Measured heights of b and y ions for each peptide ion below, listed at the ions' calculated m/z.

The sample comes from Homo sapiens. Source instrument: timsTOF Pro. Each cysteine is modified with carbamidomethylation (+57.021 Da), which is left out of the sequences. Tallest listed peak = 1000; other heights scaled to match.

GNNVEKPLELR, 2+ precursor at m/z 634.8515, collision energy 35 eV
> x=286.11 y=1000 <b3>
> x=288.20 y=585 <y2>
> x=385.18 y=415 <b4>
> x=417.25 y=493 <y3>
> x=530.33 y=447 <y4>
> x=627.38 y=790 <y5>
> x=739.37 y=520 <b7>
> x=755.48 y=599 <y6>
> x=852.46 y=730 <b8>
> x=884.52 y=592 <y7>
> x=981.50 y=710 <b9>
> x=983.59 y=645 <y8>
> x=1097.63 y=270 <y9>

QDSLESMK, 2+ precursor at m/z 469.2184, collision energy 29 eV
> x=244.09 y=991 <b2>
> x=365.19 y=651 <y3>
> x=494.23 y=973 <y4>
> x=607.31 y=605 <y5>
> x=694.34 y=1000 <y6>
> x=809.37 y=826 <y7>

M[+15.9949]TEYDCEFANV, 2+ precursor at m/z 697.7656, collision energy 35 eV
> x=232.13 y=1000 <y2>
> x=249.09 y=977 <b2>
> x=303.17 y=816 <y3>
> x=378.13 y=851 <b3>
> x=541.20 y=598 <b4>
> x=656.22 y=988 <b5>
> x=816.25 y=586 <b6>
> x=945.30 y=747 <b7>
> x=1092.36 y=632 <b8>
> x=1163.40 y=736 <b9>

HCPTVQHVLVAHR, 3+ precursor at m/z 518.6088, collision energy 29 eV
> x=298.10 y=535 <b2>
> x=383.21 y=278 <y3>
> x=416.25 y=480 <y7++>
> x=482.28 y=455 <y4>
> x=496.20 y=561 <b4>
> x=529.81 y=424 <y9++>
> x=586.31 y=344 <b10++>
> x=595.27 y=1000 <b5>
> x=595.37 y=606 <y5>
> x=628.86 y=591 <y11++>
> x=694.44 y=742 <y6>
> x=708.88 y=520 <y12++>
> x=723.32 y=308 <b6>
> x=831.49 y=384 <y7>
> x=959.55 y=439 <y8>
> x=1159.67 y=344 <y10>

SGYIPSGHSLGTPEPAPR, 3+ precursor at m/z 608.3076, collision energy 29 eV
> x=272.17 y=486 <y2>
> x=308.12 y=945 <b3>
> x=333.68 y=726 <y6++>
> x=440.26 y=370 <y4>
> x=579.28 y=212 <b12++>
> x=581.30 y=568 <y11++>
> x=666.36 y=377 <y6>
> x=701.86 y=1000 <y14++>
> x=758.40 y=315 <y15++>
> x=767.40 y=431 <y7>
> x=799.37 y=719 <b8>
> x=824.43 y=479 <y8>
> x=824.90 y=356 <b17++>
> x=886.41 y=349 <b9>
> x=937.51 y=623 <y9>
> x=999.49 y=527 <b10>
> x=1024.54 y=308 <y10>
> x=1157.56 y=479 <b12>

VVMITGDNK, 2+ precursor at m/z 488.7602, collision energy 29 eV
> x=261.16 y=1000 <y2>
> x=433.20 y=884 <y4>
> x=534.25 y=265 <y5>
> x=647.34 y=448 <y6>
> x=716.36 y=464 <b7>
> x=778.38 y=431 <y7>
> x=877.44 y=298 <y8>

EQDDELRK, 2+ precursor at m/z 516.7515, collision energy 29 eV
> x=258.11 y=364 <b2>
> x=303.21 y=1000 <y2>
> x=373.14 y=377 <b3>
> x=545.34 y=525 <y4>
> x=660.37 y=478 <y5>
> x=775.39 y=865 <y6>
> x=886.39 y=259 <b7>
> x=903.45 y=316 <y7>

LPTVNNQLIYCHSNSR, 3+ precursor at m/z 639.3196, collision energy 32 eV
> x=463.23 y=667 <y4>
> x=518.74 y=673 <y8++>
> x=600.28 y=447 <y5>
> x=639.31 y=1000 <y10++>
> x=760.32 y=875 <y6>
> x=767.40 y=923 <b7>
> x=853.41 y=637 <y14++>
> x=880.49 y=696 <b8>
> x=901.93 y=673 <y15++>
> x=923.38 y=476 <y7>
> x=1036.46 y=345 <y8>
> x=1149.55 y=589 <y9>
> x=1277.61 y=518 <y10>

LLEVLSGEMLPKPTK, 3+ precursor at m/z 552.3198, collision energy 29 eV
> x=345.21 y=932 <y3>
> x=570.36 y=658 <y5>
> x=600.84 y=1000 <y11++>
> x=683.45 y=530 <y6>
> x=714.89 y=932 <y13++>
> x=814.49 y=684 <y7>
> x=1000.55 y=342 <y9>
> x=1087.58 y=624 <y10>